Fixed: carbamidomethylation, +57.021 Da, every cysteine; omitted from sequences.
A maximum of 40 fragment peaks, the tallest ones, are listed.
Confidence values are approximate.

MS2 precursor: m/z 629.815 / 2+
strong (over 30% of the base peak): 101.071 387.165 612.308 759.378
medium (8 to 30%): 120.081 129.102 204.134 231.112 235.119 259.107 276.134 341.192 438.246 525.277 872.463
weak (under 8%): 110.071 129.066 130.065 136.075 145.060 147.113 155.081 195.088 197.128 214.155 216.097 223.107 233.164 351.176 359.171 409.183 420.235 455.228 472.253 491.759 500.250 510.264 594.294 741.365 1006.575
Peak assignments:
- y7, 759.378
- y8, 872.463
- y9^2+, 472.253
- b3, 387.165
- b4, 500.250
- y7-H2O, 741.365
- a3, 359.171
Suggested sequence: WEALPAM[Oxidation]PTAR (prob. 80%) or something unlisted (prob. 20%)

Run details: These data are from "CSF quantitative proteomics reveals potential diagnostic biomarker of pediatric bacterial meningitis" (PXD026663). organism=Homo sapiens. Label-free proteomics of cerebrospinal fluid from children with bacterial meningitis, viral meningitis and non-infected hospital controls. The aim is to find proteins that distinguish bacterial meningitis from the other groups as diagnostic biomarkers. The sample: material: cerebrospinal fluid. enzyme=trypsin. Tandem mass spectra were obtained on Q Exactive. The software merged each recognised isotope cluster into one peak at charge 1.